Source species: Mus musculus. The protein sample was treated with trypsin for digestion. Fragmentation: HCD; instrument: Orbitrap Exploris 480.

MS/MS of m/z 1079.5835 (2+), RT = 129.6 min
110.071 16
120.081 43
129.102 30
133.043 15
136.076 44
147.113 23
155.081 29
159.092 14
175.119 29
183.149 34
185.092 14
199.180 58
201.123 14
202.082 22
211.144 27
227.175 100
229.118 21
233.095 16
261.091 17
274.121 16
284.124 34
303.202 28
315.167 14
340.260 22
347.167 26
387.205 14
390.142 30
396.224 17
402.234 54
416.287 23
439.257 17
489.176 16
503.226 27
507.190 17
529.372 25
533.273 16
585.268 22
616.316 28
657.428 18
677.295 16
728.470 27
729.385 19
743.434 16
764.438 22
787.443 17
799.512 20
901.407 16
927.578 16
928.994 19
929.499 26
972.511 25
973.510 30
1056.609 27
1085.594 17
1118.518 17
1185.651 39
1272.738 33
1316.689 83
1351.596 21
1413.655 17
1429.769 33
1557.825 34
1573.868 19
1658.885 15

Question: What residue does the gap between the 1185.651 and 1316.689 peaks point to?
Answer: The gap comes to 131.038. The residue that fits is methionine (M), residue mass 131.040.

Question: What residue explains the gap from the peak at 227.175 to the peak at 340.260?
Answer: The two peaks differ by 113.085; this matches leucine or isoleucine (L/I), residue mass 113.084.

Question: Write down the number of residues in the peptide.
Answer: A total of 20 residues.

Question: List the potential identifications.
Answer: ILLC(cam)TGAIMEEQAAQLLGVK [near certain, 99%]

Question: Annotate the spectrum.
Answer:
| m/z | ion |
|---|---|
| 129.102 | y1-18 |
| 133.043 | imm. C(cam) |
| 147.113 | y1 |
| 199.180 | a2 |
| 227.175 | b2 |
| 303.202 | y3 |
| 340.260 | b3 |
| 387.205 | internal-LLC(cam) |
| 390.142 | internal-C(cam)TGA |
| 416.287 | y4 |
| 529.372 | y5 |
| 657.428 | y6 |
| 728.470 | y7 |
| 729.385 | b7 |
| 799.512 | y8 |
| 927.578 | y9 |
| 973.510 | b9 |
| 1056.609 | y10 |
| 1185.651 | y11 |
| 1316.689 | y12 |
| 1413.655 | b13-17 |
| 1429.769 | y13 |
| 1557.825 | y15 |
| 1658.885 | y16 |